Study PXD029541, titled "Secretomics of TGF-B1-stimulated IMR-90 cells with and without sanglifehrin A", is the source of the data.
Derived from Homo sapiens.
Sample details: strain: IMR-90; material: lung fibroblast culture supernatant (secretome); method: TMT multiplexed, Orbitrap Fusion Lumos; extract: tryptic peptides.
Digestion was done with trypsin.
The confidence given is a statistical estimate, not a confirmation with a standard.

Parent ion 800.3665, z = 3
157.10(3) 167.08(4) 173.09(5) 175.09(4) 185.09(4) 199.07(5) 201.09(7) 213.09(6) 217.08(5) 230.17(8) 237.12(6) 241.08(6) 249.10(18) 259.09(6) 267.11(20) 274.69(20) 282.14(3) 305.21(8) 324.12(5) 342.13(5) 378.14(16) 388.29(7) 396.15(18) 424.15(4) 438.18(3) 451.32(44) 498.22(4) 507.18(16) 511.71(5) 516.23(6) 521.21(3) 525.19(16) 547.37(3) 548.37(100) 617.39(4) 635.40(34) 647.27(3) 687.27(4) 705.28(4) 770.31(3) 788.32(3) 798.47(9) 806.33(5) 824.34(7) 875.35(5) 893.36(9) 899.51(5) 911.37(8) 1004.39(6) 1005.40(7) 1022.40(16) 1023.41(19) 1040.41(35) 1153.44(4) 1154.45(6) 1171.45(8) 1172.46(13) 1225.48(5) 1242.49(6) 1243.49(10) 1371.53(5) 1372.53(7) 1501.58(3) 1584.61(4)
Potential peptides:
- EHEEPTTSEMAEETYSPK[+304.2071] (99%)
PTMs: a TMTpro tag on K18
Share of listed intensity explained: 80%
Bonds covered: 14 of 17
Protein: Insulin-like growth factor-binding protein 5 (IGFBP5, P24593)
Residues: 118-135
Species: Homo sapiens
Precursor neutral mass: 2398.078 Da
Peak labels: 157.10 is SP-CO internal, 167.08 is SP-H2O internal, 173.09 is AE-CO internal, 185.09 is SP internal, 199.07 is SE-H2O internal, 201.09 is AE internal, 217.08 is SE internal, 241.08 is EE-H2O internal, 249.10 is b2-H2O, 259.09 is EE internal, 267.11 is b2, 274.69 is y2(2+), 305.21 is cleaved tag, 378.14 is b3-H2O, 396.15 is b3, 451.32 is y1, 507.18 is b4-H2O, 511.71 is b9-H2O(2+), 516.23 is PTTSE internal, 525.19 is b4, 548.37 is y2, 617.39 is y3-H2O, 635.40 is y3, 647.27 is PTTSEM internal, 705.28 is b6-H2O, 798.47 is y4, 806.33 is b7-H2O, 824.34 is b7, 893.36 is b8-H2O, 899.51 is y5, 911.37 is b8, 1022.40 is b9-H2O, 1023.41 is b9-H2O+i, 1040.41 is b9, 1153.44 is b10-H2O, 1171.45 is b10, 1242.49 is b11, 1371.53 is b12, 1372.53 is b12+i